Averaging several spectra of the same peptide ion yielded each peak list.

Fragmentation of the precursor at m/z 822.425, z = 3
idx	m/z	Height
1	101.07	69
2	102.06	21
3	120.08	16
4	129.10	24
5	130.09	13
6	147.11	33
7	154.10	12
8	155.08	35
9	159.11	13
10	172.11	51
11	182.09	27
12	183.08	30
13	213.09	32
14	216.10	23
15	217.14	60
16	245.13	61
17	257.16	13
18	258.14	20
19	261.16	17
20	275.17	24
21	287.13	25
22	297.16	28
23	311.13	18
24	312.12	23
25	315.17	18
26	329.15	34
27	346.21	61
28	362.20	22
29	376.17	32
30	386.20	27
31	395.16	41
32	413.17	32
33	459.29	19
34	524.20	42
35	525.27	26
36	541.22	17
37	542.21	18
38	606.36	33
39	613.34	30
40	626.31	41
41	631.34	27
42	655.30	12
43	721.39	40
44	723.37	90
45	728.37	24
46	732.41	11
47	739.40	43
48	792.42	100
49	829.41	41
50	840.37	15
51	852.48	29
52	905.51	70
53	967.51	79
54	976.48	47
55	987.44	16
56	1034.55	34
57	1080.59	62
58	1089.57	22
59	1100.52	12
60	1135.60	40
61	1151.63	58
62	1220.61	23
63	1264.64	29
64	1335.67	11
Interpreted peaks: 147.11 = y(1) +K | 275.17 = y(2) +Q | 346.21 = y(3) +A | 459.29 = y(4) +I | 606.36 = y(5) +F | 721.39 = y(6) +D | 792.42 = y(7) +A | 905.51 = y(8) +I | 1034.55 = y(9) +E | 1135.60 = y(10) +T | 1264.64 = y(11) +E | 1335.67 = y(12) +A | 129.10 = y(1)-H2O | 130.09 = y(1)-NH3 | 257.16 = y(2)-H2O | 258.14 = y(2)-NH3 | 723.37 = y(13)-H2O^2 | 311.13 = QAE-H2O internal | 329.15 = QAE internal | 101.07 = immonium Q | 102.06 = immonium E | 120.08 = immonium F
Possible sequences:
#1 M[Oxidation]NIEELKKQAETEIADFIAQK (confidence 99%)
Mods: oxidation on M1
Formula: C107H177N27O37S
Cleavages seen: 12 of 20
Species: Escherichia coli

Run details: In terms of species, the sample is from Escherichia coli. The method of fragmentation was HCD.